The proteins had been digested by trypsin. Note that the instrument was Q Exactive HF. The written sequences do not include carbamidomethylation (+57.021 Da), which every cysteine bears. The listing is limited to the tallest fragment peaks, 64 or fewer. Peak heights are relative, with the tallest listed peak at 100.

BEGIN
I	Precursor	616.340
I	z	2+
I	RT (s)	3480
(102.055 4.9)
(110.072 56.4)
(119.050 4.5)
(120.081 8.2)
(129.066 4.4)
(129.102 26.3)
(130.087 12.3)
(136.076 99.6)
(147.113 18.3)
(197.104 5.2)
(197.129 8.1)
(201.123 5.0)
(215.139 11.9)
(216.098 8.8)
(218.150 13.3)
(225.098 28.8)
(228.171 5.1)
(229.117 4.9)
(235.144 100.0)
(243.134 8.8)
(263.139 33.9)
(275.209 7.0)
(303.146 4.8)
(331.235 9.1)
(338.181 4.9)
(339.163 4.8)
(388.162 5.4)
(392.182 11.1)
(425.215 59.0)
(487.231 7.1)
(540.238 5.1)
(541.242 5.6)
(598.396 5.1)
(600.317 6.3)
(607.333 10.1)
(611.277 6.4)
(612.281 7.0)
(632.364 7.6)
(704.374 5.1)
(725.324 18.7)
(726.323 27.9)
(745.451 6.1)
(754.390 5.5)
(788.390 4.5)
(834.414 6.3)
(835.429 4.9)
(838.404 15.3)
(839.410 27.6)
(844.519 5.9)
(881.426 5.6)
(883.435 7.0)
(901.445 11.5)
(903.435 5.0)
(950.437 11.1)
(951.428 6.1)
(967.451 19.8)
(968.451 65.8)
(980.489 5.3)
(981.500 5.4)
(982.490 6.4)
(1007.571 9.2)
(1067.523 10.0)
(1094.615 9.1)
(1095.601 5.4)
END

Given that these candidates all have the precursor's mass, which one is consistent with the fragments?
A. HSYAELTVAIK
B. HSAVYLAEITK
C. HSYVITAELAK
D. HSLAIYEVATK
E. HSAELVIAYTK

(C)

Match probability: 0.99
Ions assigned: imm(Y) 136.076 | imm(H) 110.072 | b2 225.098 | y1-H2O 129.102 | y1 147.113 | y2 218.150 | y1-NH3 130.087 | b8 901.445 | precursor-H2O++ 607.333 | y9 1007.571 | y10 1094.615 | y3 331.235 | y6 632.364 | b4 487.231 | b8-H2O 883.435 | b5 600.317 | y7 745.451 | y8 844.519 | b7-H2O 754.390 | b3 388.162 | a2 197.104 | y2-NH3 201.123 | imm(E) 102.055